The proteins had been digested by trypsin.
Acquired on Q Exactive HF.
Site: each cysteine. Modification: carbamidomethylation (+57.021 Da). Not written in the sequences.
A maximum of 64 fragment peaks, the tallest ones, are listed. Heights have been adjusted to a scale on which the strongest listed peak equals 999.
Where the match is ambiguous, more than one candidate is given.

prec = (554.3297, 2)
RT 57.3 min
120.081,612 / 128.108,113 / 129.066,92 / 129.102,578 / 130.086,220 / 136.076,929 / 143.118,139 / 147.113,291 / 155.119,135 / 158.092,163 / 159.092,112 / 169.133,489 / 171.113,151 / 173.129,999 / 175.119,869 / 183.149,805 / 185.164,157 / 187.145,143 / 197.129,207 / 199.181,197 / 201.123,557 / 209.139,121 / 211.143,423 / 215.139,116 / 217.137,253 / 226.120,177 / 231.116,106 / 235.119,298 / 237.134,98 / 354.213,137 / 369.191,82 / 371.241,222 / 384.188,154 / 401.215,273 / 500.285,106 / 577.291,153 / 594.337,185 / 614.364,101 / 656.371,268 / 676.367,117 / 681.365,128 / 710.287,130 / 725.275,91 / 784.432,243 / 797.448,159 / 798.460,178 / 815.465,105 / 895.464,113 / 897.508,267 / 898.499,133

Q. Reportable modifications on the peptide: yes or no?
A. No, nothing to report.

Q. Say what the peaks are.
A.
175.119 → y1 +R
371.241 → y3 +PV
500.285 → y4 +E
656.371 → y6 +GV
784.432 → y7 +Q
897.508 → y8 +L
211.143 → b2 +PL
158.092 → y1-NH3
354.213 → y3-NH3
183.149 → a2

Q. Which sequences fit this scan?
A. PLLQGVEPVR (0.99)